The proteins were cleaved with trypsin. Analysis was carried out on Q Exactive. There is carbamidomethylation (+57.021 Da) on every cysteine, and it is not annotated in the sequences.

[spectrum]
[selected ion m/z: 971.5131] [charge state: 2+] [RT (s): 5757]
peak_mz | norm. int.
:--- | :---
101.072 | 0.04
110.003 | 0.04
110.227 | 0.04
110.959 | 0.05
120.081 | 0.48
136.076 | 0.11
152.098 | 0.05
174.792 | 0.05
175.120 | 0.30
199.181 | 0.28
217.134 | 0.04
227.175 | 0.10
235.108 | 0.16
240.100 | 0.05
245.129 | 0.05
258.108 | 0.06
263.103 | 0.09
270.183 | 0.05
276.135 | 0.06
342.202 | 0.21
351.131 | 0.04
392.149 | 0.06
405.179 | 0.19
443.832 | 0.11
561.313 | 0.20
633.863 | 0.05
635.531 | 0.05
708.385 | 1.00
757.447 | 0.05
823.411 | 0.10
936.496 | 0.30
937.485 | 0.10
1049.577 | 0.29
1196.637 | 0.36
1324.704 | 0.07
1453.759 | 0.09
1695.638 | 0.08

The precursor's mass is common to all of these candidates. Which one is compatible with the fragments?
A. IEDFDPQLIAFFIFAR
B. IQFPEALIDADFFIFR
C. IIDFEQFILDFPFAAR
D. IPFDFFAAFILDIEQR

Answer: C (IIDFEQFILDFPFAAR).

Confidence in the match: confident, 99%
Matched peaks: 101.072 imm. Q, 120.081 imm. F, 175.120 y1, 199.181 a2, 217.134 int. FP-CO, 227.175 b2, 235.108 int. DF-CO, 240.100 int. EQ-H2O, 245.129 int. FP, 258.108 int. EQ, 263.103 int. DF, 276.135 int. QF, 342.202 b3, 405.179 int. FEQ, 561.313 y5, 708.385 y6, 823.411 y7, 936.496 y8, 1049.577 y9, 1196.637 y10, 1324.704 y11, 1453.759 y12